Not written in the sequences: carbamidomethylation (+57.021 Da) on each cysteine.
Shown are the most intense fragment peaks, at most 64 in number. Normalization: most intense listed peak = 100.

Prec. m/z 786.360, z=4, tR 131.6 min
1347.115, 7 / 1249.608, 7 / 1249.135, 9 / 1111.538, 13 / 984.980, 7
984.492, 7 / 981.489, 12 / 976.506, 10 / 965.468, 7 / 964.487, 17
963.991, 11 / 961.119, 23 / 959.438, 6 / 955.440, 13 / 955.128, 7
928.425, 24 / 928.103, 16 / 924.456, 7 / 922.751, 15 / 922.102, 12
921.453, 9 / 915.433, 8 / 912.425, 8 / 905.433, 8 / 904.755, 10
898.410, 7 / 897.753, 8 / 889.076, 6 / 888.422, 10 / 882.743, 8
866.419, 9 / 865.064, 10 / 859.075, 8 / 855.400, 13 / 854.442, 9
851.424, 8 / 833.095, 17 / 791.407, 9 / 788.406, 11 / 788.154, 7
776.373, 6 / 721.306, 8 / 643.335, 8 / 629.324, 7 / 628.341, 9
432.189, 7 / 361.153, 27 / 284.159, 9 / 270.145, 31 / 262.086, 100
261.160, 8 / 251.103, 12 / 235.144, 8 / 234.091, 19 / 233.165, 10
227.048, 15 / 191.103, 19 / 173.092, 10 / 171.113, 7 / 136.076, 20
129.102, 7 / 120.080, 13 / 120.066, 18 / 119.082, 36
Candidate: TCVADESAENCDKSLHTLFGDKLCTVAT
Confidence in the match: good
Close rivals: none in contention
Formula: C129H208N36O49S3
Calculated mass: 3141.4053 Da
Bond coverage: 8 of 27
From protein: Albumin (ALB, P02768)
Organism: Homo sapiens
Observed mass: 3141.411 Da
Order taken from the database: T1-C2, D5-S14, L15-L18, G20-V26
Peak labels: 120.066 -> y1; 191.103 -> y2; 964.487 -> y9; 1111.538 -> y10; 788.406 -> y14(2+); 928.103 -> y25(3+); 961.119 -> y26(3+); 262.086 -> b2; 361.153 -> b3; 432.189 -> b4; 173.092 -> y2-H2O; 1347.115 -> y24-H2O(2+); 234.091 -> a2; 120.080 -> imm(F)

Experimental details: The specimen is from Homo sapiens. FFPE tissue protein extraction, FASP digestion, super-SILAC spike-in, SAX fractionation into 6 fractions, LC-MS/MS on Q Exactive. Spectra were acquired by HCD fragmentation.